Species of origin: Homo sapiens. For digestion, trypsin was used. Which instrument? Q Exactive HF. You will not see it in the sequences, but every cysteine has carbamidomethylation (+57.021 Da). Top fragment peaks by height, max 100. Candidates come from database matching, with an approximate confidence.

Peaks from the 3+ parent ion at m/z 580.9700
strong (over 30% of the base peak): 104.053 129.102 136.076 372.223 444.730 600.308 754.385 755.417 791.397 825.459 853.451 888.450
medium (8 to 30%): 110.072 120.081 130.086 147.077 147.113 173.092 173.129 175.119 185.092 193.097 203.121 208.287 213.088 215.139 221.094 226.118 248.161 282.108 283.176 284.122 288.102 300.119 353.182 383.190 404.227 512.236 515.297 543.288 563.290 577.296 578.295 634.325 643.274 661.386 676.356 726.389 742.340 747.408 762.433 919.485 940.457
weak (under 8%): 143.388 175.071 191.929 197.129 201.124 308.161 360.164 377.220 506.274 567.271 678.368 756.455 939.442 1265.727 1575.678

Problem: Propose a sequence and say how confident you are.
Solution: RTEGVGPGVPGEVEMVK 99%

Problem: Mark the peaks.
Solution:
m/z 104.053: imm M
m/z 129.102: y1-H2O
m/z 130.086: y1-NH3
m/z 147.113: y1
m/z 284.122: internal-PGE
m/z 377.220: y3
m/z 383.190: internal-VPGE
m/z 444.730: y8^2
m/z 512.236: internal-PGEVE
m/z 515.297: a5
m/z 543.288: b5
m/z 600.308: b6
m/z 643.274: internal-PGEVEM
m/z 726.389: a8
m/z 754.385: b8
m/z 791.397: y7
m/z 825.459: a9
m/z 853.451: b9
m/z 888.450: y8

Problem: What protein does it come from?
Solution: Mitogen-activated protein kinase 3 (MAPK3, P27361), residues 16 to 32.

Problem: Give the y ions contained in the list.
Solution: y1, y3, y7 and y8.

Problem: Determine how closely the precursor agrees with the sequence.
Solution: The error is +0.3 ppm, given a calculated m/z of 580.9698.